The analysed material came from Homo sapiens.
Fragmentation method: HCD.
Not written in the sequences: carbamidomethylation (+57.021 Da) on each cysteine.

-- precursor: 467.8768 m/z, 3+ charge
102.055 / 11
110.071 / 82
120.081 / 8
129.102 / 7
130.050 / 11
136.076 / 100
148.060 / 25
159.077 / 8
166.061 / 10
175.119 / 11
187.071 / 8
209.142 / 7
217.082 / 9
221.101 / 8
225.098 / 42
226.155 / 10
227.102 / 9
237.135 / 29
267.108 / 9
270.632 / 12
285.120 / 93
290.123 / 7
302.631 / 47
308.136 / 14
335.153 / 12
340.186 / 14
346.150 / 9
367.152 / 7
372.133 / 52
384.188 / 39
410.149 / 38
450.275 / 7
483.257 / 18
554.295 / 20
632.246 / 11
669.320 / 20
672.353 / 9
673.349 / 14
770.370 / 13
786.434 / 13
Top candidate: SHM[Oxidation]PYTDAVVHE, 0.99
Calculated monoisotopic mass: 1400.6031 Da; Mass error: +3.9 ppm; Share of listed intensity explained: 72%; Neutral mass: 1400.609 Da
Ion assignments: 102.055 immonium E, 110.071 immonium H, 130.050 y1-H2O, 136.076 immonium Y, 148.060 y1, 159.077 DA-CO internal, 187.071 DA internal, 209.142 VH-CO internal, 217.082 TD internal, 225.098 b2, 237.135 VH internal, 267.108 y2-H2O, 285.120 y2, 308.136 b3-CH4SO, 367.152 b6++, 372.133 b3, 384.188 y3, 483.257 y4, 554.295 y5, 632.246 b5, 669.320 y6, 770.370 y7